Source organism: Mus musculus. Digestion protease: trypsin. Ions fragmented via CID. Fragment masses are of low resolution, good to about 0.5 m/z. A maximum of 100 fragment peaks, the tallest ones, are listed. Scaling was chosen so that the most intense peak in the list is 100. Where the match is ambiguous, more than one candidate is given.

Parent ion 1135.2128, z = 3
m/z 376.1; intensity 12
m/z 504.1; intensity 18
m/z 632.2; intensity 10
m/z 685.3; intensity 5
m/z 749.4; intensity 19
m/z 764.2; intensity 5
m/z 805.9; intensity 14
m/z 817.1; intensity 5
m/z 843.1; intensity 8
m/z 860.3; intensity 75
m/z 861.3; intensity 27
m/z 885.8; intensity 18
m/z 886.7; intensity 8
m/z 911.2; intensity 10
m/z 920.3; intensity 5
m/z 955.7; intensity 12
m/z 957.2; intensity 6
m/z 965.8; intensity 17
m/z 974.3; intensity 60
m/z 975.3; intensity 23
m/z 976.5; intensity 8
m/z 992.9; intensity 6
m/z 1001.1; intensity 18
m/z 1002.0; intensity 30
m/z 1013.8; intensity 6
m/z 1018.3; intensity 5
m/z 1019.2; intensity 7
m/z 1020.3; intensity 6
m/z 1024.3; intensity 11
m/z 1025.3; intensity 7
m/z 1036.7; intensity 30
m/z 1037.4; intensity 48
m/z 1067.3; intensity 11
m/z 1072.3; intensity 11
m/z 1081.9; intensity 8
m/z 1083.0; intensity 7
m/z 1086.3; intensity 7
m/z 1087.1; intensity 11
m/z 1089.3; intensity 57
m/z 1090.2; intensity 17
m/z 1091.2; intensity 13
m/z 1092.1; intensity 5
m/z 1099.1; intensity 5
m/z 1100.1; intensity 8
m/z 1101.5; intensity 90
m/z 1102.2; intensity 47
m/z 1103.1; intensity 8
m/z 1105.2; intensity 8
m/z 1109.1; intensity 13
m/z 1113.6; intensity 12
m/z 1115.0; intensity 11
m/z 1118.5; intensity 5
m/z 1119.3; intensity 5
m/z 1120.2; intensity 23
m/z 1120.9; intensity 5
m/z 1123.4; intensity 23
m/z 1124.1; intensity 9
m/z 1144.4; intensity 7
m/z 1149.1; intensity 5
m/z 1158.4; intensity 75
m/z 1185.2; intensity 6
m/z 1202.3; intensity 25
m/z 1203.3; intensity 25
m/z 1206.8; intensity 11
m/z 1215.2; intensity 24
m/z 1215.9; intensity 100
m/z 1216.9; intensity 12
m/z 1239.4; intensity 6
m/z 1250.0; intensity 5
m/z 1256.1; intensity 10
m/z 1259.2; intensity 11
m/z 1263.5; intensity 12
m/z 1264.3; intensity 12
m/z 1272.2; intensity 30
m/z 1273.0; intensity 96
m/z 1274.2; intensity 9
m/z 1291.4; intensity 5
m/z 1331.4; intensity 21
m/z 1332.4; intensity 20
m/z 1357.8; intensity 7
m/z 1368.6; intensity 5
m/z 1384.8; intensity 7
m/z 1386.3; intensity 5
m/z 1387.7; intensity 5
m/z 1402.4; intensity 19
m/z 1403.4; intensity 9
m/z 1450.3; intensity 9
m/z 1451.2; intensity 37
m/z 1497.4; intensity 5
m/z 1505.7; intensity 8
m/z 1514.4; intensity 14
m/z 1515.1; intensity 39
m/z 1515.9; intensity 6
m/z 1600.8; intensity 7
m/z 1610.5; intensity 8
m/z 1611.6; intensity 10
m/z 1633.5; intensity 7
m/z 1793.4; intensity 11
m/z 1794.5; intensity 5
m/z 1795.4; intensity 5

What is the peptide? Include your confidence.
[TMT6plex]-ASHLGSELGGTEELC[Carbamidomethyl]C[Carbamidomethyl]AAELDNPMQQK[TMT6plex] (very high)

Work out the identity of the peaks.
b21++ = 1215.9, b22++ = 1273.0, b19++ = 1101.5, b20++ = 1158.4, y5 = 860.3, y6 = 974.3, y7 = 1089.3, b18++ = 1037.4, b26++ = 1515.1, y5 isotope = 861.3, y8 = 1202.3, y6 isotope = 975.3, y9 = 1331.4, y9 isotope = 1332.4, b13++ = 749.4, y10 = 1402.4, b15++ = 885.8, y2 = 504.1, b17++ = 1001.1, b16++ = 965.8, y7 isotope = 1090.2, b14++ = 805.9, y1 = 376.1, b22-H2O++ = 1263.5, y7-NH3 = 1072.3, b8 = 1024.3, y3 = 632.2, b7 = 911.2, b14 isotope = 1611.6, y10 isotope = 1403.4, b14 = 1610.5, y12 = 1633.5, b8 isotope = 1025.3, b11 = 1239.4, b24++ = 1386.3, b6-H2O = 764.2, y15++ = 1018.3, b13 = 1497.4, y12++ = 817.1

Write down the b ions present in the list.
b7, b8, b11, b13, b14, b15, b16, b17, b18, b19, b20, b21, b22, b24 and b26.